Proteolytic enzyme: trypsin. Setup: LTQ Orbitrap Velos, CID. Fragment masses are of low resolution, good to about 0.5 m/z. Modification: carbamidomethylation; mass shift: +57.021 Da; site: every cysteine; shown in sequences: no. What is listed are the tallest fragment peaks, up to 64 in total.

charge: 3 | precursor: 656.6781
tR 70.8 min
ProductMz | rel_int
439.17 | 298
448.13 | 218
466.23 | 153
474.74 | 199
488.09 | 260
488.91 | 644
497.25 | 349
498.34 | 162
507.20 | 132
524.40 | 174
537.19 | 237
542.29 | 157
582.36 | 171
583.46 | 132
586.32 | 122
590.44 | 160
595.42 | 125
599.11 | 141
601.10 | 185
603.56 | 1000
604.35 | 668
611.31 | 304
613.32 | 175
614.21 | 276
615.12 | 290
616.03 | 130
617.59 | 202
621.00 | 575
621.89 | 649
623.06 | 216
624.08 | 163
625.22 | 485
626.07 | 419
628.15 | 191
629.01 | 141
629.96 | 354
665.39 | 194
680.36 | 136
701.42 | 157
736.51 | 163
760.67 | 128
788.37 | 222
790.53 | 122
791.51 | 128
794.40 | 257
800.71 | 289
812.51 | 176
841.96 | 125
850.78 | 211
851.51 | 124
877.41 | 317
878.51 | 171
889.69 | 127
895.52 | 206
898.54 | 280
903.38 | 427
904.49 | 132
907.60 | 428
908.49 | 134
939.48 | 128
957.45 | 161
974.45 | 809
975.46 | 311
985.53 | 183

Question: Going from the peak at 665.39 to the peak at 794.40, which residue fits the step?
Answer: The separation is 129.01, consistent with glutamate (E) at residue mass 129.04.

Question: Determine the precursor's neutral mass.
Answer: It comes to 1967.012 Da, via (m/z − 1.00728) × 3.

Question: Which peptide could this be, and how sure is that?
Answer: R[Label:13C(6)15N(4)]VEAAQETVADYQQTIK[Label:13C(6)15N(2)] 0.99

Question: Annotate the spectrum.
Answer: y4 497.25, y5 625.22, y6 788.37, y7 903.38, y8 974.45, b4 466.23, b6 665.39, b7 794.40, b13 2+ 736.51, b15 2+ 850.78, b16 2+ 907.60, b8 2+ or b4-H2O 448.13, b5 or y9 2+ 537.19, y7 13C 904.49, y8 13C 975.46

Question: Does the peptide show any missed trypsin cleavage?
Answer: The peptide contains none.

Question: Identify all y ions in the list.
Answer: y4, y5, y6, y7 and y8.

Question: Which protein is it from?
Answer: Dynactin subunit 1 (DCTN1, Q14203), residues 502 to 518.

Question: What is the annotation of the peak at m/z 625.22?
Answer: m/z 625.22 is due to y5, that is, the last 5 residues (QQTIK), charge 1+.